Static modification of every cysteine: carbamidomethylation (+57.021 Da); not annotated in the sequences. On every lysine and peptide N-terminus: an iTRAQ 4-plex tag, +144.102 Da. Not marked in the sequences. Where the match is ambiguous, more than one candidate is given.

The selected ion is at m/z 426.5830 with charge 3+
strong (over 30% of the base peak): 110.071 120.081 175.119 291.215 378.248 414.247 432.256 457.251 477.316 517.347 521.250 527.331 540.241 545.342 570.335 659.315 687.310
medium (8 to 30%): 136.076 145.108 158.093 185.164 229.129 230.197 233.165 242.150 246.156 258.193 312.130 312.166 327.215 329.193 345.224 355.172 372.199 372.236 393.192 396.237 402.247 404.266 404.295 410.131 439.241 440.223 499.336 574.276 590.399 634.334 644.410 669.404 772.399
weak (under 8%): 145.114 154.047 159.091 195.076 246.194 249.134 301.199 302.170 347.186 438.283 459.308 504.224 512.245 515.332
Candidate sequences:
#1 LSSLVIQM(ox)AR (confidence 0.99)
Mods: oxidation on M8
Monoisotopic mass: 1276.7295 Da
Mass error: -1.8 ppm
Intensity explained: 49%
Bond coverage: 9 of 9
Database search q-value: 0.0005
Order not fixed by the main ion series: none
Fragment assignments: {"457.251": "y4-CH4SO", "570.335": "y5-CH4SO", "414.247": "b3-H2O", "432.256": "b3", "527.331": "b4-H2O", "545.342": "b4", "175.119": "y1", "517.347": "a4", "521.250": "y4", "145.108": "whole tag", "329.193": "y3-CH4SO", "634.334": "y5", "258.193": "b1", "246.156": "y2", "644.410": "b5", "158.093": "y1-NH3", "393.192": "y3", "404.266": "a3", "229.129": "y2-NH3", "669.404": "y6-CH4SO", "345.224": "b2", "230.197": "a1", "327.215": "b2-H2O", "504.224": "y4-NH3"}

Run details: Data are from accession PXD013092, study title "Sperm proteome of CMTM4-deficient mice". The biological source of the sample is Mus musculus. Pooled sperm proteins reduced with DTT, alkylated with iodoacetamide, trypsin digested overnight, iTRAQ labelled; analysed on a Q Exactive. Sample conditions: material: sperm; itraq mix: Cmtm4 knockout and wild type. The digesting enzyme was trypsin. Instrument of acquisition: Q Exactive.